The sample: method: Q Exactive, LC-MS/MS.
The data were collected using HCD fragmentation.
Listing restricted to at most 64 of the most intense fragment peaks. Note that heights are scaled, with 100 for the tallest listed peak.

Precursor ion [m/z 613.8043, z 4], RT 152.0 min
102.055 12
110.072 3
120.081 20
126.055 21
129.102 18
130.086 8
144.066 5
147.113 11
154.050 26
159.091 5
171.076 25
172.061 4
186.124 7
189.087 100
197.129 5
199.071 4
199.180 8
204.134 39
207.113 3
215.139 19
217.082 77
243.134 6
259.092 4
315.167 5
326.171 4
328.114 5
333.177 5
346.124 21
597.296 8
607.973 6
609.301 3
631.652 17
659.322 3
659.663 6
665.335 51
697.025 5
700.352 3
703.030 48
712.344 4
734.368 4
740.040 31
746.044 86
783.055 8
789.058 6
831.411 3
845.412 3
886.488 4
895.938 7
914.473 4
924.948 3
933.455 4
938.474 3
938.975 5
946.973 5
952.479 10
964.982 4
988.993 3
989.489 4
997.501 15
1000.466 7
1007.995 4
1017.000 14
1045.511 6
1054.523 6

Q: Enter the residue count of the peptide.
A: A total of 20 residues.

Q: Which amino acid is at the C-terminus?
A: Lysine, i.e. K.

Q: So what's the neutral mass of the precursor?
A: From (m/z − 1.00728) × 4 we get 2451.188 Da.

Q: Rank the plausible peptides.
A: SEELTAERITEFC(+57.02)HRFLEGK (0.99)

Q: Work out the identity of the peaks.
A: immonium E (102.06), immonium H (110.07), immonium F (120.08), y1-18 (129.10), y1-17 (130.09), y1 (147.11), y2-18 (186.12), a2 (189.09), internal LT-18 (197.13), b2-18 (199.07), y2 (204.13), internal LT (215.14), b2 (217.08), internal EL (243.13), internal EE (259.09), y3-18 (315.17), b3-18 (328.11), y3 (333.18), b3 (346.12), y9^2 (597.30), y14^3 (607.97), parent-18^4 (609.30), y15^3 (631.65), y16^3 (665.34), y17^3 (703.03), y11^2 (712.34), y18^3 (746.04), y19^3 (789.06), y7 (886.49), y15^2 (946.97), y16-17^2 (988.99), y16-17^2+i (989.49), y16^2 (997.50)

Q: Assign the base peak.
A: The signal at m/z 189.087 corresponds to a2, namely the first 2 residues (SE), charge 1+, minus CO.

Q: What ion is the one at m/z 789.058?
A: At m/z 789.058 the ion is y19^3, which denotes the last 19 residues (EELTAERITEFCHRFLEGK), charge 3+.